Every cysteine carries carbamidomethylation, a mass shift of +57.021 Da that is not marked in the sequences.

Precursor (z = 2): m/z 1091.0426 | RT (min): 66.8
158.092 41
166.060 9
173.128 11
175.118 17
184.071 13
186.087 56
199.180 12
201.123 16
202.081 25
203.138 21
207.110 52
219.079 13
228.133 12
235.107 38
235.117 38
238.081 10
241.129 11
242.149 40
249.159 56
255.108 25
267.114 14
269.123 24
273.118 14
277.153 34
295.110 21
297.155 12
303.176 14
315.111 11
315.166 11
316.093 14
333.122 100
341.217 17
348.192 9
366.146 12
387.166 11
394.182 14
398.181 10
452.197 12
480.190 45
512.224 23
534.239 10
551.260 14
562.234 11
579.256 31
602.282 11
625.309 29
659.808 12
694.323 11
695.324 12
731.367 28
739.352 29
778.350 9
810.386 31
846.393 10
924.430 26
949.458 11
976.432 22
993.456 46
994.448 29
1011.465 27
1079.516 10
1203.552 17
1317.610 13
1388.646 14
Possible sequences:
* NAM[Oxidation]FVPHYNLNANSIIYAL [0.50]
* NAM[Oxidation]FVPHYNLNANSILYAL [0.50]
Observed mass: 2180.071 Da
Explained peaks for the leading candidate:
mz,ion
158.092,a2
186.087,b2
203.138,y2
255.108,internal-ANS-H2O
269.123,b3-CH4SO
273.118,internal-ANS
297.155,internal-NSI-H2O
315.111,b3-H2O
315.166,internal-NSI
316.093,b3-NH3
333.122,b3
348.192,y3-H2O
366.146,internal-AM[Oxidation]F
398.181,internal-PHY
452.197,a4
480.190,b4
512.224,internal-PHYN
551.260,a5
562.234,b5-NH3
579.256,b5
602.282,b10++
625.309,internal-PHYNL
739.352,internal-PHYNLN
976.432,b8
1203.552,b10
1317.610,b11
1388.646,b12

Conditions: The protease used was trypsin. Acquired with HCD fragmentation.